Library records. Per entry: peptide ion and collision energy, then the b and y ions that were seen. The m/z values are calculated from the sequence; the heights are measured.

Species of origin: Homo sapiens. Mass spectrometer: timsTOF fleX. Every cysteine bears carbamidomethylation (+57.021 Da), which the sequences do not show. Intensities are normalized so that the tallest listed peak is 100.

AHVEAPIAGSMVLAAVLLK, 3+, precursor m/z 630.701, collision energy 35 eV
-----
718.388/76 "b7"
727.444/100 "y15++"
789.425/74 "b8"
826.576/34 "y8"
846.447/70 "b9"
933.479/65 "b10"
957.617/57 "y9"
1044.649/38 "y10"
1064.519/41 "b11"
1101.670/51 "y11"
1163.588/36 "b12"
-----

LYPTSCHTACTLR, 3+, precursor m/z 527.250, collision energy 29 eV
-----
722.318/42 "b6"
858.425/19 "y7"
859.377/25 "b7"
1018.456/45 "y8"
1105.488/100 "y9"
-----

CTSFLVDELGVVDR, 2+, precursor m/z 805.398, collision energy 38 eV
-----
787.431/100 "y7"
902.458/42 "y8"
1001.526/26 "y9"
1065.492/28 "b9"
1114.610/96 "y10"
1122.514/34 "b10"
-----

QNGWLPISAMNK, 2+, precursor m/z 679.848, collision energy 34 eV
-----
760.402/16 "y7"
809.430/85 "b7"
873.486/38 "y8"
896.462/43 "b8"
1059.566/18 "y9"
1116.587/100 "y10"
-----

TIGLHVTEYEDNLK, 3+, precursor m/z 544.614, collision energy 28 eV
-----
709.352/64 "y12++"
910.415/11 "y7"
1011.463/100 "y8"
1014.525/13 "b9"
1110.531/36 "y9"
-----

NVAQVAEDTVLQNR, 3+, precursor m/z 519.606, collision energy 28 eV
-----
712.362/38 "b7"
845.448/84 "y7"
928.437/100 "b9"
974.490/69 "y8"
1027.505/32 "b10"
1045.527/14 "y9"
1144.596/62 "y10"
-----

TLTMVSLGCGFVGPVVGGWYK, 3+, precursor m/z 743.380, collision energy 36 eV
-----
891.456/52 "y17++"
905.488/100 "y8"
962.509/35 "y9"
963.464/10 "b9"
1007.500/97 "y19++"
1020.485/42 "b10"
1061.578/75 "y10"
-----

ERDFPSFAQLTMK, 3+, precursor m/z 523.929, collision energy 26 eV
-----
732.331/78 "b6"
838.449/80 "y7"
879.400/26 "b7"
925.481/22 "y8"
950.437/100 "b8"
-----

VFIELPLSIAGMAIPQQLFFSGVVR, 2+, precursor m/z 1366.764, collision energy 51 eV
-----
812.492/100 "b7"
899.524/85 "b8"
924.530/35 "y8"
1012.608/35 "b9"
1083.645/80 "b10"
1140.666/55 "b11"
1455.828/29 "b14"
-----

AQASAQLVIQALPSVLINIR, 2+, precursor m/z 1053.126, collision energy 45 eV
-----
670.352/21 "b7"
769.420/8 "b8"
814.515/16 "y7"
882.504/8 "b9"
911.567/73 "y8"
1010.563/88 "b10"
1024.651/42 "y9"
1081.600/38 "b11"
1095.688/100 "y10"
1194.684/42 "b12"
1223.747/21 "y11"
-----

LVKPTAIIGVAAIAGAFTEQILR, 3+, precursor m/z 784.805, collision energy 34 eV
-----
529.346/11 "y4"
815.470/4 "y16++"
836.560/5 "b8"
893.582/5 "b9"
906.504/25 "y7"
907.530/19 "y18++"
912.535/16 "b19++"
976.564/10 "b20++"
977.541/24 "y8"
992.650/21 "b10"
1033.106/4 "b21++"
1034.563/100 "y9"
1063.687/5 "b11"
1105.600/9 "y10"
1134.724/33 "b12"
1218.684/11 "y11"
-----

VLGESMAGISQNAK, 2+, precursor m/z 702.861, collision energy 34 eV
-----
788.426/13 "y8"
919.467/36 "y9"
1006.499/100 "y10"
1073.530/26 "b11"
1135.541/26 "y11"
1192.563/10 "y12"
1258.610/68 "b13"
-----

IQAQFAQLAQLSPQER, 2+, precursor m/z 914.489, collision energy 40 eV
-----
588.314/20 "b5"
729.389/91 "y6"
857.448/22 "y7"
900.494/74 "b8"
928.485/100 "y8"
971.531/44 "b9"
1041.569/87 "y9"
1099.589/56 "b10"
1212.674/19 "b11"
-----